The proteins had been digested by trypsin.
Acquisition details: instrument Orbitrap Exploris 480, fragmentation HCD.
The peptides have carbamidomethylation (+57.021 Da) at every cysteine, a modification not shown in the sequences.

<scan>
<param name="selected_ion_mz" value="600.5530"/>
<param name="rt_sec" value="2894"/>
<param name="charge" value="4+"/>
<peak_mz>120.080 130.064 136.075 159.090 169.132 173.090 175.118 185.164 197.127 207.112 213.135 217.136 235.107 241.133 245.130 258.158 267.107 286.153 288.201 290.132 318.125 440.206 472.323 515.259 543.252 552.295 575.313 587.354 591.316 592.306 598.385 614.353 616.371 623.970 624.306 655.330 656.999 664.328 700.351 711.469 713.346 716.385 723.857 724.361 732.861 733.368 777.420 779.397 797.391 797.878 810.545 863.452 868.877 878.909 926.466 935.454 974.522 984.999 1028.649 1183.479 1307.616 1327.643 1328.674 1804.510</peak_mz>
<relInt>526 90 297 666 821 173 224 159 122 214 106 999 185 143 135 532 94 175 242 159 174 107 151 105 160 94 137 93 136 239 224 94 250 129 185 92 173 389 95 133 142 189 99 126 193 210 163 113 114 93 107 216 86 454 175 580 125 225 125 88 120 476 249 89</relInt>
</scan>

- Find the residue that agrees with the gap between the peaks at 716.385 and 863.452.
  The interval measures 147.067 and matches phenylalanine (F), residue mass 147.068.

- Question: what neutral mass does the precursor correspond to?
  2398.183 Da = 4 × (m/z − 1.00728).

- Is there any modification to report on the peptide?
  No, none to report.

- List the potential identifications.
  * IMWVLYEHPETHFEDLALR	high

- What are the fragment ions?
  175.118: y1 | 288.201: y2 | 472.323: y4 | 587.354: y5 | 716.385: y6 | 863.452: y7 | 1327.643: y11 | 664.328: y11^2 | 732.861: y12^2 | 797.391: y13^2 | 878.909: y14^2 | 623.970: y15^3 | 984.999: y16^2 | 656.999: y16^3 | 245.130: b2 | 935.454: b7 | 700.351: b11^2 | 655.330: y11-18^2 | 723.857: y12-18^2 | 724.361: y12-17^2 | 926.466: y15-18^2 | 217.136: a2 | 258.158: internal WV-28 | 267.107: internal EH | 286.153: internal WV | 290.132: internal MW-28 | 318.125: internal MW | 543.252: internal LYEH | 120.080: Imm-F | 136.075: Imm-Y | 159.090: Imm-W | 624.306: y15^3 13C | 733.368: y12^2 13C

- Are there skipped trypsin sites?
  No site was missed.

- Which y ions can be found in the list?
  y1, y2, y4, y5, y6, y7, y11, y12, y13, y14, y15 and y16.